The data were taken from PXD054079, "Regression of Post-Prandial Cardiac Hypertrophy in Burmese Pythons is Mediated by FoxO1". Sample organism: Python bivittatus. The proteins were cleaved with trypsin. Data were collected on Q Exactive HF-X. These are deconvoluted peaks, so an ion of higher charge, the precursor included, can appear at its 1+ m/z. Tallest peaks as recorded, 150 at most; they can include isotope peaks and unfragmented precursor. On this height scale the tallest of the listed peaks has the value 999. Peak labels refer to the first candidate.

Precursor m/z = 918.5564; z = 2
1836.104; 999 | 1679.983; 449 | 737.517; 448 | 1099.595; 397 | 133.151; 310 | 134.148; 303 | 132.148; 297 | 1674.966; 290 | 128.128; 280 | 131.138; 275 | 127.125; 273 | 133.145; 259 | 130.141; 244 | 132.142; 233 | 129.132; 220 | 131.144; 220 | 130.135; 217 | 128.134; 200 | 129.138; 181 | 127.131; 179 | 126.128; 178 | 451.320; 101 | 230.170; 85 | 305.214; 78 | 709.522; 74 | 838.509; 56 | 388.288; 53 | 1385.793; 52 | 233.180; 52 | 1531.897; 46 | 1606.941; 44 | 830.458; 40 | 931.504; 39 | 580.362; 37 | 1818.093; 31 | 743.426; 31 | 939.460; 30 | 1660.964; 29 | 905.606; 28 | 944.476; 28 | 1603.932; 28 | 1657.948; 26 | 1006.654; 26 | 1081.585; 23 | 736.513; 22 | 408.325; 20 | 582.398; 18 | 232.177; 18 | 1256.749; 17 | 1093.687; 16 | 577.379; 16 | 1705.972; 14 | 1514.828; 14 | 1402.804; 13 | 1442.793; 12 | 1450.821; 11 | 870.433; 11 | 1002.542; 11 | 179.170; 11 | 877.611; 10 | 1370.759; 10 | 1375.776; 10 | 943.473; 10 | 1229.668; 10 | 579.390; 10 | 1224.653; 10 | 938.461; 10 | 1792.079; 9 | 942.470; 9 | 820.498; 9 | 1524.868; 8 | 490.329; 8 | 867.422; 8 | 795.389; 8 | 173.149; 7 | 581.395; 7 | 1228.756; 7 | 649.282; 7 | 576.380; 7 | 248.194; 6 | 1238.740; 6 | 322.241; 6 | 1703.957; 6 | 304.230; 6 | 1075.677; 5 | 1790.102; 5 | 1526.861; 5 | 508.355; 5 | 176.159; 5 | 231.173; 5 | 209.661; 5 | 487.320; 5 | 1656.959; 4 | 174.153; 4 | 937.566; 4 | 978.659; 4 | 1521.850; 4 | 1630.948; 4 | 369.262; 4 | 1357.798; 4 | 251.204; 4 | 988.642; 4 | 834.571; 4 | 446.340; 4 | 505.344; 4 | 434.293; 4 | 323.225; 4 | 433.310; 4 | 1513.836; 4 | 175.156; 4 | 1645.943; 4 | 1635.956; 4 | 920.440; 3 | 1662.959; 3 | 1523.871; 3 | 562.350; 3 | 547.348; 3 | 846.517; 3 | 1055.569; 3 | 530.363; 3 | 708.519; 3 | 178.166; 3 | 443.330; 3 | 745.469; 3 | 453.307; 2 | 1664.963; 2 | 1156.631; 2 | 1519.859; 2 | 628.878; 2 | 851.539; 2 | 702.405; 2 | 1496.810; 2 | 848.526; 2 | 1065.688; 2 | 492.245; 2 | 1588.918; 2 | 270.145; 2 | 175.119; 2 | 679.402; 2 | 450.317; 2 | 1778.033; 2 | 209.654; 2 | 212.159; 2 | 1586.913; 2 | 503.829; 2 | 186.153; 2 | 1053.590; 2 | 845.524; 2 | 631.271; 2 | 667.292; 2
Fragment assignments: y1 +K[TMTpro] 451.320, y2 +E 580.362, y3 +Y 743.426, y4 +S 830.458, y5 +T 931.504, y6 +A 1002.542, y7 +P 1099.595, b1 +[TMTpro]-K[TMTpro] 737.517, b2 +P 834.571, b3 +A 905.606, b4 +T 1006.654, b4^2+ 503.829, b5 +S 1093.687, b5^2+ 547.348, b6 +Y 1256.749, b6^2+ 628.878, b7 +E 1385.793, y1-H2O 433.310, y1-NH3 434.293, y2-H2O 562.350, y7-H2O 1081.585, b4-H2O 988.642, b5-H2O 1075.677, b6-H2O 1238.740, a1 709.522, a3 877.611, a4 978.659, a5 1065.688, a6 1228.756, a7 1357.798, prec 1836.104, int(PAT) 270.145, int(PATSYE) 649.282, whole tag 305.214, reporter ion 126.128, reporter ion 127.125, reporter ion 127.131, reporter ion 128.128, reporter ion 128.134, reporter ion 129.132, reporter ion 129.138, reporter ion 130.135, reporter ion 130.141, reporter ion 131.138, reporter ion 131.144, reporter ion 132.142, reporter ion 132.148, reporter ion 133.145, reporter ion 133.151, reporter ion 134.148
Rank 1: [TMTpro]-K[TMTpro]PATSYEK[TMTpro], very high
Modifications: a TMTpro tag on the N-terminus, a TMTpro tag on K1 and a TMTpro tag on K8 | Calculated monoisotopic mass: 1835.0974 Da | Share of listed intensity explained: 78% | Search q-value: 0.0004 | Source protein: Large ribosomal subunit protein eL28 (RPL28, A0A9F2N8G1) | Residues: 72-79 | Species: Python bivittatus | Neutral mass: 1835.098 Da | Order not fixed by the main ion series: none